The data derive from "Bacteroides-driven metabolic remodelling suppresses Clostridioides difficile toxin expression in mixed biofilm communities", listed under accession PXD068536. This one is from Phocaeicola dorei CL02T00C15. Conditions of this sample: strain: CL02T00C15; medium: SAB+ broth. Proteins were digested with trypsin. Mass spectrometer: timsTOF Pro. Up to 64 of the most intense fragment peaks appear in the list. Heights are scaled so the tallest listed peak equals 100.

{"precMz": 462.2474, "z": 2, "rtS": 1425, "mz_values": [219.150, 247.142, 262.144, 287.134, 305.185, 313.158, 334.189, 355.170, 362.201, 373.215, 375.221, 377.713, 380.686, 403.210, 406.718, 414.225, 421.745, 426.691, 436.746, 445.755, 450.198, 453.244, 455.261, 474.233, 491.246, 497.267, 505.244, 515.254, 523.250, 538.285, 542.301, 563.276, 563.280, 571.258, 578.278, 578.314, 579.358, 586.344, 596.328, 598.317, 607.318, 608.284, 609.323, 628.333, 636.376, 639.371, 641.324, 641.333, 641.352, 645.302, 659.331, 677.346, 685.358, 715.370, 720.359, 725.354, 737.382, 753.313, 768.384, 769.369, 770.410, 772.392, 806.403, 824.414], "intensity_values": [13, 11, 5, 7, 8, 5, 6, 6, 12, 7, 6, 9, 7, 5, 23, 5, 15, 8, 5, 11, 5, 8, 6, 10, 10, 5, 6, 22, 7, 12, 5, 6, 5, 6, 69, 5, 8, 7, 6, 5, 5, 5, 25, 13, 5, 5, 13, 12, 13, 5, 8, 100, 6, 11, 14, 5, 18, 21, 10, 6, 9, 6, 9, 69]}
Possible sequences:
#1 VFVSEGTGK	99%
Matched intensity: 42%
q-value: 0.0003
Protein: Small ribosomal subunit protein uS9 (rpsI, A0A076J0M6)
Position in protein: 17-25
Taxon: Phocaeicola dorei
Neutral mass: 922.480 Da
Peak annotations: 305.19 [y3] | 362.20 [y4] | 491.25 [y5] | 578.28 [y6] | 677.35 [y7] | 824.41 [y8] | 247.14 [b2] | 720.36 [b7] | 659.33 [y7-H2O] | 806.40 [y8-H2O] | 219.15 [a2] | 453.24 [p-H2O^2]
Looks chimeric with: VSQAYLDK [z=2] - 375.22 [y3] | 538.29 [y4] | 609.32 [y5] | 737.38 [y6]